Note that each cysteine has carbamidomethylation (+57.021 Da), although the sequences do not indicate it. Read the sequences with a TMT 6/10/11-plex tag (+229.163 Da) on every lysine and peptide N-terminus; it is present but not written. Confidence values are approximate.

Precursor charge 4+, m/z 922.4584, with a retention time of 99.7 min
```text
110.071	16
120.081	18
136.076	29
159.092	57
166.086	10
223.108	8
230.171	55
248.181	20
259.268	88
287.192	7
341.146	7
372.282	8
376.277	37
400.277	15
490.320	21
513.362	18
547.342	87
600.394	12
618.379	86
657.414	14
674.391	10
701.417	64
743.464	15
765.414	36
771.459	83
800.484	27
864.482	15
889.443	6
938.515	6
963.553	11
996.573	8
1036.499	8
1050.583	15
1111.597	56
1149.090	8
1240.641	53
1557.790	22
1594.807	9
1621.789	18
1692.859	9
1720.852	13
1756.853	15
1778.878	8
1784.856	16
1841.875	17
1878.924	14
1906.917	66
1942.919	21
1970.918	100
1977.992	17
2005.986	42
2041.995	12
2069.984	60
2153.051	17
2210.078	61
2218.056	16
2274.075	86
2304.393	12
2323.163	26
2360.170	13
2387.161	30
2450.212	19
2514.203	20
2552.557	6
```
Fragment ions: y1 +K (376.277) | y2 +N (490.320) | y3 +G (547.342) | y4 +A (618.379) | y5 +M(ox) (765.414) | y6 +V (864.482) | b1 +G (287.192) | b2 +I (400.277) | b3 +L (513.362) | b4 +S (600.394) | b5 +G (657.414) | b6 +N (771.459) | b8 +PQ (996.573) | b9 +D (1111.597) | b10 +E (1240.641) | b13 +PM(ox)H (1621.789) | b14 +Y (1784.856) | b15 +G (1841.875) | b16 +E (1970.918) | b17 +V (2069.984) | b19 +FG (2274.075) | b20 +L (2387.161) | y5-CH4SO (701.417) | y6-CH4SO (800.484) | y7-CH4SO (963.553) | y8-CH4SO (1050.583) | b13-CH4SO (1557.790) | b14-CH4SO (1720.852) | b16-CH4SO (1906.917) | b17-CH4SO (2005.986) | b18-CH4SO (2153.051) | b19-CH4SO (2210.078) | b20-CH4SO (2323.163) | a2 (372.282) | a6 (743.464) | a14 (1756.853) | a16 (1942.919) | a17 (2041.995) | PQD internal (341.146) | Imm-H (110.071) | Imm-F (120.081) | Imm-Y (136.076) | Imm-W (159.092) | cleaved tag (230.171)
Putative peptide: GILSGNPQDEPM(ox)HYGEVFGLWSYVM(ox)AGNK
Conf.: high, 99%
Calculated mass: 3685.7951 Da
Precursor error: +2.5 ppm
Bond coverage: 22 of 28
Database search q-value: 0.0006
Protein match: Uncharacterized protein YvdQ (yvdQ, O06998)
Residues: 2-30
Species: Bacillus subtilis
Order not fixed by the main ion series: P7-Q8, P11-H13, F18-G19, W21-Y23

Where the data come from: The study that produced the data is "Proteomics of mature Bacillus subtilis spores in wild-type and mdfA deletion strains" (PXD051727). The sample was obtained from Bacillus subtilis PY79. Sample conditions: strain: PY79; material: mature spores; extract: high pH reversed-phase peptide fraction; fraction: 6. Proteins were cut into peptides with trypsin. Recorded on Orbitrap Fusion.